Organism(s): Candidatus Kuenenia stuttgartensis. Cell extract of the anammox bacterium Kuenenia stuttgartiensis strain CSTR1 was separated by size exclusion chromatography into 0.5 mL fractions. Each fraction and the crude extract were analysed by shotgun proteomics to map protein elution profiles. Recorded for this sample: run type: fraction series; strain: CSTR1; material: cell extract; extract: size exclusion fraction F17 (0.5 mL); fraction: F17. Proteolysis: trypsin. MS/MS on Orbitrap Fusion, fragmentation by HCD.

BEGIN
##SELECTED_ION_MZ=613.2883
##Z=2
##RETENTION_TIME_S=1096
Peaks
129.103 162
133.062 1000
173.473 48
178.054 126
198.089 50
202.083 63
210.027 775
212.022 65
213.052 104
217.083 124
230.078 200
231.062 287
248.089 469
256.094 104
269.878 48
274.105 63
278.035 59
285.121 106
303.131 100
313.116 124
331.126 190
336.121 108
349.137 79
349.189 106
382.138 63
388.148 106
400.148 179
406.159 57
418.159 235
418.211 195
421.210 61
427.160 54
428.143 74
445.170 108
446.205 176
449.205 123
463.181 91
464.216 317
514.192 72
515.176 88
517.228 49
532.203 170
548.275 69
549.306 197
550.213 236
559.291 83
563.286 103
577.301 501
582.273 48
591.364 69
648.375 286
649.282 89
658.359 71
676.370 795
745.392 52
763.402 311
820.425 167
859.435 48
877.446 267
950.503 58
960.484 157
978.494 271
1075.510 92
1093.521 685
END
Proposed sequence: KGYDIVSGGTDN - very high, 99%
PTMs: none; Chemical formula: C51H80N14O21; Calculated mass: 1224.5622 Da; Explained intensity: 74%; Bond coverage: 9 of 11; From protein: Serine hydroxymethyltransferase (glyA, A0A2C9CE24); Position in protein: 299-310; Organism: Kuenenia stuttgartiensis; Precursor neutral mass: 1224.562 Da; Specificity: one end was not made by the enzyme
Identified fragments: y1 (133.062), internal SGG (202.083), internal TD (217.083), y2-H2O (230.078), y2-NH3 (231.062), y2 (248.089), internal GTD-H2O (256.094), internal GTD (274.105), internal SGGT (303.131), y3-H2O (331.126), internal GYD (336.121), y3 (349.137), b3 (349.189), y4-H2O (388.148), y4 (406.159), y5-H2O (445.170), b4-H2O (446.205), internal GYDI (449.205), y5 (463.181), b4 (464.216), y6-H2O (532.203), a5 (549.306), y6 (550.213), b5-H2O (559.291), b5 (577.301), a6 (648.375), y7 (649.282), b6-H2O (658.359), b6 (676.370), b7-H2O (745.392), b7 (763.402), b8 (820.425), b9-H2O (859.435), b9 (877.446), a10 (950.503), b10-H2O (960.484), b10 (978.494), b11-H2O (1075.510), b11 (1093.521)